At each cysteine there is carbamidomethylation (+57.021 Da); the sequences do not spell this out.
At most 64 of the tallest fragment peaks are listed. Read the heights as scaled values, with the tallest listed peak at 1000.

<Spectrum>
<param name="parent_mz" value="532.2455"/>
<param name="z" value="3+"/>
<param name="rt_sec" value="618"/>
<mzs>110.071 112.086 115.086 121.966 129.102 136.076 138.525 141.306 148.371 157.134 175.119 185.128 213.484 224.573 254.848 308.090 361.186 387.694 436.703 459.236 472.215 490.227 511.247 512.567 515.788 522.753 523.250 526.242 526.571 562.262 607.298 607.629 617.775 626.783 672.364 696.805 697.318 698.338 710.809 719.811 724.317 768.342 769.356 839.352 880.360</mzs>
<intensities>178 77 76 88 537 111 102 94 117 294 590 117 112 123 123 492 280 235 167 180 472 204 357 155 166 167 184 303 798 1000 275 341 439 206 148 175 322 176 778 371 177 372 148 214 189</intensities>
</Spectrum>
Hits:
1. RGEEQRDSFEGER [0.99]
Monoisotopic mass: 1593.7132 Da; Explained intensity: 48%; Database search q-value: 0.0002; Precursor neutral mass: 1593.715 Da; Residues whose order the peaks leave open: G2-E3, Q5-R6, S8-F9, G11-E12
Matched peaks:
562.26	y9++
526.57	precursor-NH3+++
710.81	b12++
175.12	y1
472.22	b4
617.78	b10++
719.81	y12++
526.24	precursor-H2O+++
361.19	y3
839.35	y7
626.78	y10++
490.23	y4
724.32	y6
112.09	immonium R-NH3

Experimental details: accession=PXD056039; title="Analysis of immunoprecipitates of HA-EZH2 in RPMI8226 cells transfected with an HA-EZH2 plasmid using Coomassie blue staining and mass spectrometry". Organism of origin: Homo sapiens. Recorded for this sample: strain: RPMI8226; material: myeloma cell line immunoprecipitate; genotype: transfected with HA-EZH2 plasmid; treatment: anti-HA immunoprecipitation (bait HA-EZH2); extract: anti-HA immunoprecipitate, SDS-PAGE gel band, trypsin digest. Proteins were cut into peptides with trypsin. MS2 spectra: HCD, acquired on LTQ Orbitrap.